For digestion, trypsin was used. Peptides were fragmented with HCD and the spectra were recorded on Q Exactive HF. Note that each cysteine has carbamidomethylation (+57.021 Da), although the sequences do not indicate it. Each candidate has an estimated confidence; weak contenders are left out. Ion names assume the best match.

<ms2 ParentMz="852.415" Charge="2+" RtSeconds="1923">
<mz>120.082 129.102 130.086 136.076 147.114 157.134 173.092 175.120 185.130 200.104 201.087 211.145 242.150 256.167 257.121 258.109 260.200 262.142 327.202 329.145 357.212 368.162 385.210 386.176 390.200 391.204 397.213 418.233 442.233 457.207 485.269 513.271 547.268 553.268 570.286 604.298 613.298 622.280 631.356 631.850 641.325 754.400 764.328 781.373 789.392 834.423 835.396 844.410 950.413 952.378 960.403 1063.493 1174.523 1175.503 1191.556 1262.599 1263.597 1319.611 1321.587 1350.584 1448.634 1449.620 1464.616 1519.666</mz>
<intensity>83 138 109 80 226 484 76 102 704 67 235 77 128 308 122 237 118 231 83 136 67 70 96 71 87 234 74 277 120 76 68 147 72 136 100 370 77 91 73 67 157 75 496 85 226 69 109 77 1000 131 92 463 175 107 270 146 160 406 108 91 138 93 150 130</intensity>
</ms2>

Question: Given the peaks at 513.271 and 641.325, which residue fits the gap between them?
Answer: Difference 128.054, in line with glutamine (Q) (residue mass 128.059).

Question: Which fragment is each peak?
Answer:
ion	m/z
y1-H2O	129.102
y1-NH3	130.086
y1	147.114
a2	157.134
int(AE-CO)	173.092
b2	185.130
int(AQ)	200.104
int(AE)	201.087
int(QI)	242.150
b3	256.167
int(AEG)	258.109
y2	262.142
int(AEGA)	329.145
b4	385.210
y4	418.233
b5	442.233
b6	513.271
y5	547.268
y6	604.298
b7	641.325
y7	764.328
y8	950.413
y9	1063.493
y10-NH3	1174.523
y10	1191.556
y11	1262.599
y11 isotope	1263.597
y12	1319.611

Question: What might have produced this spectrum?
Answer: ALAEGAQIWCGEGVDK
Reliability: very high